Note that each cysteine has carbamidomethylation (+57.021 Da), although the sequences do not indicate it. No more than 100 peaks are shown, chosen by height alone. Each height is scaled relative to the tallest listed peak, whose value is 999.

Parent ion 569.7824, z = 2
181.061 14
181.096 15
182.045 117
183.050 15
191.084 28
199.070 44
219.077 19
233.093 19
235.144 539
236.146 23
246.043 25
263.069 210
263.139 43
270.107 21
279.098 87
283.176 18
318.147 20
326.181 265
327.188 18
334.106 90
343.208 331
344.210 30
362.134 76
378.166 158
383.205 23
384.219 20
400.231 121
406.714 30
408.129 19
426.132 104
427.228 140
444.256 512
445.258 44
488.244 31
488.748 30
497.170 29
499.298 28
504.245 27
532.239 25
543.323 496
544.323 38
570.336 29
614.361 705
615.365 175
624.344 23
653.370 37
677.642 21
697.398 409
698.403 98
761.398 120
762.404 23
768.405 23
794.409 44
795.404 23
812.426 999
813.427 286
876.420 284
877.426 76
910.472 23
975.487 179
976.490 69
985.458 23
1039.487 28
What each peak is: 343.21 is y3 +PAR, 444.26 is y4 +T, 543.32 is y5 +V, 614.36 is y6 +A, 761.40 is y7 +M[Oxidation], 876.42 is y8 +D, 1039.49 is y9 +Y, 263.14 is b2 +VY, 378.17 is b3 +D, 326.18 is y3-NH3, 427.23 is y4-NH3, 697.40 is y7-CH4SO, 812.43 is y8-CH4SO, 975.49 is y9-CH4SO, 532.24 is b5-CH4SO, 235.14 is a2, 263.07 is int DM[Oxidation], 279.10 is int YD, 318.15 is int M[Oxidation]AV, 334.11 is int DM[Oxidation]A, 426.13 is int YDM[Oxidation], 497.17 is int YDM[Oxidation]A, 236.15 is a2 iso1, 327.19 is y3-NH3 iso1, 344.21 is y3 iso1, 445.26 is y4 iso1, 544.32 is y5 iso1, 615.37 is y6 iso1, 698.40 is y7-CH4SO iso1, 762.40 is y7 iso1, 813.43 is y8-CH4SO iso1, 877.43 is y8 iso1, 976.49 is y9-CH4SO iso1
Top hit: VYDM[Oxidation]AVTPAR (confidence 99%)
PTMs: oxidation on M4
Explained intensity: 87%
Bonds covered: 7 of 9
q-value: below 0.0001
From protein: Paraflagellar rod component (LMXM_36_4780, E9ATR2)
Species: Leishmania mexicana
Neutral mass: 1137.550 Da
Order taken from the database: P8-R10

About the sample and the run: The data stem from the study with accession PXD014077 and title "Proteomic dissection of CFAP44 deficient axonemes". The sample under study is from Leishmania mexicana MHOM/GT/2001/U1103. Sample details: strain: MHOM/GT/2001/U1103 Cas9 T7; material: flagellar skeletons (axonemes) of promastigotes; genotype: parental (Cas9 T7); extract: detergent- and salt-insoluble flagellar skeleton fraction. Digestion was done with trypsin. Instrument: Q Exactive, HCD.